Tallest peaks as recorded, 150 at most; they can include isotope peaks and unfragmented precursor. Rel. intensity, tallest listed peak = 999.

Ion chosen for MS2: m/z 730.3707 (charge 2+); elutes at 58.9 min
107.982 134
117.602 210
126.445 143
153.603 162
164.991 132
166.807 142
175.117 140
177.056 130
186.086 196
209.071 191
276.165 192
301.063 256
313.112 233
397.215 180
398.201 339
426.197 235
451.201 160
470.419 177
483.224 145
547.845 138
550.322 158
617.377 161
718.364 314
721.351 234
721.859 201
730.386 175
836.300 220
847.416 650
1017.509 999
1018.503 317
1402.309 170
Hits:
1. QGSGIGIEALEETR | very likely
Calculated mass: 1458.7314 Da
Error: -3.1 ppm
Share of listed intensity explained: 49%
Bond coverage: 6 of 13
Protein: Putative Quercetin 2,3-dioxygenase (NITMOv2_0011, A0A0K2G6A6)
Location: 238-251
Organism: Nitrospira moscoviensis
Peak assignments:
1017.509: y9
847.416: y7
718.364: y6
426.197: b5-17
721.351: prec-18^2
313.112: b4-17
721.859: prec-18^2 isotope
186.086: b2
276.165: y2
483.224: b6-17
175.117: y1

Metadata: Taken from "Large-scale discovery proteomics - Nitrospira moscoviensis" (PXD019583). The sample under study is from Nitrospira moscoviensis. Conditions of this sample: run type: fraction series; strain: M-1; genome: NZ_CP011801.1; material: cells; medium: NOB mineral salts medium with nitrite; setting: membrane bioreactor, steady state; extract: soluble protein fraction, high pH reversed-phase fractionated; fraction: high pH fraction 2. Protease: trypsin. Mass spectrometer: Q Exactive.